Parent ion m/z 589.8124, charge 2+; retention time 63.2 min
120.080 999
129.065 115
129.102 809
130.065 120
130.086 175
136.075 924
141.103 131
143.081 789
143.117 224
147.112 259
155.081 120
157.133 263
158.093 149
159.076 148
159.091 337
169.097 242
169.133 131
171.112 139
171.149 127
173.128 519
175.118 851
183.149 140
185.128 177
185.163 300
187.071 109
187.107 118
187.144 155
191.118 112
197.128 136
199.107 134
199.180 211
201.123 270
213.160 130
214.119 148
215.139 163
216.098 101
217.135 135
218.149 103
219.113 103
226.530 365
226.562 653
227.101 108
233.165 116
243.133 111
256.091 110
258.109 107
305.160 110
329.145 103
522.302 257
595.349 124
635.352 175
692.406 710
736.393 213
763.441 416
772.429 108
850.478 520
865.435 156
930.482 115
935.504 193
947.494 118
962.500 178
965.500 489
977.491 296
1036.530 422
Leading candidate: AAADSAGLSLFR, probability 99%
Modifications: none
Precursor mass error: +0.9 ppm
Matched intensity: 38%
Backbone bonds with an ion: 7 of 11
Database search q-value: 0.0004
Ion assignments: 175.118 is y(1), 522.302 is y(4), 692.406 is y(6), 763.441 is y(7), 850.478 is y(8), 965.500 is y(9), 1036.530 is y(10), 143.081 is b(2), 214.119 is b(3), 329.145 is b(4), 158.093 is y(1)-NH3, 305.160 is y(2)-NH3, 947.494 is y(9)-H2O, 216.098 is internal SAG, 258.109 is internal AAD, 120.080 is imm(F)

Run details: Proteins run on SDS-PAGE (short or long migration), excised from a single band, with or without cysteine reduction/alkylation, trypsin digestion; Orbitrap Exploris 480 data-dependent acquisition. Sample details: material: tomb wall material. Enzymatic digestion was performed using trypsin. MS used: Orbitrap Exploris 480.